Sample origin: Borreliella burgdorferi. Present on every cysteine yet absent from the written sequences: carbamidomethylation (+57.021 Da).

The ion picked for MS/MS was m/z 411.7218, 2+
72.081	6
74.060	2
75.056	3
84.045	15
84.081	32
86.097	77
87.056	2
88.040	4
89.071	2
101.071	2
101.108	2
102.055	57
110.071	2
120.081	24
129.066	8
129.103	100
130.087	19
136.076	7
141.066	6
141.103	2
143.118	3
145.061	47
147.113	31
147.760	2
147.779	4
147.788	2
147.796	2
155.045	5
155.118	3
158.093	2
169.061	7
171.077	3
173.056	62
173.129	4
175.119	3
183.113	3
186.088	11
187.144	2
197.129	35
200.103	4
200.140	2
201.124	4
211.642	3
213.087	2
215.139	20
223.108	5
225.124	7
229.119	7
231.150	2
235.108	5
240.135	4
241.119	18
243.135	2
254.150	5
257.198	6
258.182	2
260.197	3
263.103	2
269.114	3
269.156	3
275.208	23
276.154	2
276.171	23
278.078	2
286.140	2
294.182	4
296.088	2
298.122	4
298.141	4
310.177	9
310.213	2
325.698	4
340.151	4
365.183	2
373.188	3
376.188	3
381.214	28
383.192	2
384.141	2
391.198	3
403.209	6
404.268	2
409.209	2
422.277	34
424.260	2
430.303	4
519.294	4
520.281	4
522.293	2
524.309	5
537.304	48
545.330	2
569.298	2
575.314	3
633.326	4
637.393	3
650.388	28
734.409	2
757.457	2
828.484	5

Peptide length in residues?
It contains 7 residues.

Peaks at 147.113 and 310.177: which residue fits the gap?
The residue mass of tyrosine (Y) is 163.063, which matches the gap of 163.064.

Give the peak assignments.
84.081 -> immonium K-NH3, 86.097 -> immonium L/I, 87.056 -> immonium N, 88.040 -> a(1), 101.108 -> immonium K, 129.103 -> y(1)-H2O, 130.087 -> y(1)-NH3, 136.076 -> immonium Y, 145.061 -> a(2), 147.113 -> y(1), 155.045 -> b(2)-H2O, 173.056 -> b(2), 269.114 -> b(3)-NH3, 269.156 -> y(4) 2+, 286.140 -> b(3), 310.177 -> y(2), 325.698 -> y(5) 2+, 391.198 -> int. NIY, 403.209 -> prec-NH3 2+, 519.294 -> y(4)-H2O, 520.281 -> y(4)-NH3, 537.304 -> y(4), 650.388 -> y(5)

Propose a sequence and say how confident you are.
N[Deamidated]GLNIYK
Probability: 98%
Alternatives: none found

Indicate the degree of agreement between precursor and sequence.
Against the calculated m/z of 411.7214, the error is +0.9 ppm.

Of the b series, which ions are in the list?
b2 and b3.

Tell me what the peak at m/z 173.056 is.
Peak m/z 173.056 -> b(2): the first 2 residues (NG), charge 1+.